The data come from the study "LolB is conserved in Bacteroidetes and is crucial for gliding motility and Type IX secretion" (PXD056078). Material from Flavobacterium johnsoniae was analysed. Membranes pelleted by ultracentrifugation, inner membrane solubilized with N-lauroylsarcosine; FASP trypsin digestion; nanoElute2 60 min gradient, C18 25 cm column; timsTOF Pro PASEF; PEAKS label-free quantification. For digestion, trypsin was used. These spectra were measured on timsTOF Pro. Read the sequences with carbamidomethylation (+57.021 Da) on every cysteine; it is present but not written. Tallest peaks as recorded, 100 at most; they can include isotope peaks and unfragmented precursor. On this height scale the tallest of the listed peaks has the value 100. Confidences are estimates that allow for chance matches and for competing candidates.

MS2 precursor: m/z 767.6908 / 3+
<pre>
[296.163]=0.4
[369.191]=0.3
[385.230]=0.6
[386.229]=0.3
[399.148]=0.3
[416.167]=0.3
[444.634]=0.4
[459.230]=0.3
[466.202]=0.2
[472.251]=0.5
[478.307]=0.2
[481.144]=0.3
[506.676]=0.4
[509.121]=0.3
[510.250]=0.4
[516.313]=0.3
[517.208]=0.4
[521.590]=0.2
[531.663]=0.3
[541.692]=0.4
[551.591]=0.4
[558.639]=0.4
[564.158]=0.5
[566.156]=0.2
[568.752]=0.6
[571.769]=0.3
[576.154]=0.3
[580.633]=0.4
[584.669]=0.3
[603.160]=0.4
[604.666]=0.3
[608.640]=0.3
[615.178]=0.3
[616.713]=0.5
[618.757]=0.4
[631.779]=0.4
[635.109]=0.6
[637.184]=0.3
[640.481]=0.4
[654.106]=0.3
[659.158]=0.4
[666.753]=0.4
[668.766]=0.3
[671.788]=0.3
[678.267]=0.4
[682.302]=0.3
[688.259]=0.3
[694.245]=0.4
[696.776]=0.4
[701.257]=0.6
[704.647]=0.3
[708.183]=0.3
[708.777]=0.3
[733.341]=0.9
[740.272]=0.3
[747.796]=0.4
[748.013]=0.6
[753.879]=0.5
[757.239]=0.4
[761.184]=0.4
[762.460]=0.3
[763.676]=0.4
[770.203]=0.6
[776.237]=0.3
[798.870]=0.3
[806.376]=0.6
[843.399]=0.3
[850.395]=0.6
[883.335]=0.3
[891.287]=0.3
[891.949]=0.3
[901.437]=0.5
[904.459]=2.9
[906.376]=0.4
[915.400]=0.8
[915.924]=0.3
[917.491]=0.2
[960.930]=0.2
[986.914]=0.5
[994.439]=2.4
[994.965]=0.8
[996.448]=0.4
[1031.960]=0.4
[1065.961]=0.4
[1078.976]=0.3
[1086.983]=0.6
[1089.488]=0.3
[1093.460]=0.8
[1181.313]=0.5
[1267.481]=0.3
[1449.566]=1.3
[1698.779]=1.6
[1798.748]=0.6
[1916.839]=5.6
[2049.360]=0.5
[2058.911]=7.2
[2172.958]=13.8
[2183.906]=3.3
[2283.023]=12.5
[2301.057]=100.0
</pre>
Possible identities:
#1 KNAASMSFTTNEDTGANETRR (confidence 90%)
Mods: none
Formula: C91H149N31O37S
Error: +2.4 ppm
Bond coverage: 9 of 20
Fragment annotation: {"472.25": "b5", "510.25": "y9 2+", "568.75": "b11-NH3 2+", "806.38": "y14 2+", "904.46": "y8", "915.40": "y16 2+", "994.44": "y18 2+", "1086.98": "y20 2+", "1698.78": "y15", "1916.84": "y17", "2058.91": "y19", "2172.96": "y20", "2301.06": "prec"}